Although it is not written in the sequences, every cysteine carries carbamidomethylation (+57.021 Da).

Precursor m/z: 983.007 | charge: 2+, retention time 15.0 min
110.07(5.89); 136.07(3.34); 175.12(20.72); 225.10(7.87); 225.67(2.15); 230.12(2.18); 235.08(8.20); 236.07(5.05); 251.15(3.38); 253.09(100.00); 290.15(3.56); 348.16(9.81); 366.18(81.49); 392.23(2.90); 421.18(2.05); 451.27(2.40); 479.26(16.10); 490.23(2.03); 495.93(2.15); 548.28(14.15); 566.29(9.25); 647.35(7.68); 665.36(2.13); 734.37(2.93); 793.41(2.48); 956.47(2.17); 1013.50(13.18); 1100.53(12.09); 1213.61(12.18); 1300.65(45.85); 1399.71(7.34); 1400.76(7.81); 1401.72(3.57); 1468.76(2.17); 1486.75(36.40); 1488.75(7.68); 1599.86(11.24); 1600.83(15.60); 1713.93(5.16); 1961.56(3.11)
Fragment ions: b2 at 253.09 | b3 at 366.18 | y11 at 1300.65 | y13 at 1486.75 | y1 at 175.12 | b4 at 479.26 | b5-H2O at 548.28 | y8 at 1013.50 | y10 at 1213.61 | y9 at 1100.53 | y14 at 1599.86 | b3-H2O at 348.16 | b5 at 566.29 | b2-H2O at 235.08 | a2 at 225.10 | b6-H2O at 647.35 | b13 at 1399.71 | H immonium at 110.07 | y2 at 290.15 | int. HL at 251.15 | Y immonium at 136.07 | b7-H2O at 734.37 | y6 at 793.41 | a4 at 451.27 | y7 at 956.47 | y13-H2O at 1468.76 | b6 at 665.36
Candidate: DHLLSVSLSGYINYLDR
P(correct): 0.99
Other possibilities: nothing close
Modifications: none
Monoisotopic mass: 1964.0003 Da
Intensity explained: 88%
Bond coverage: 13 of 16
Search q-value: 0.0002
Order not fixed by the main ion series: D1-H2, I12-N13, Y14-L15

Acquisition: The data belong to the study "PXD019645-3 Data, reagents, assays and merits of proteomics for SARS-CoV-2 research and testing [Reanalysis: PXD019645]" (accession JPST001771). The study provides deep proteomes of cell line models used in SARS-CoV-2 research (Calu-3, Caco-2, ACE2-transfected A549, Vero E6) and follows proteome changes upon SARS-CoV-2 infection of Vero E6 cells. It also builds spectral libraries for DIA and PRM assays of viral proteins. Recorded for this sample: material: cells. The enzyme used for digestion was trypsin. Spectra were acquired on Orbitrap Fusion Lumos.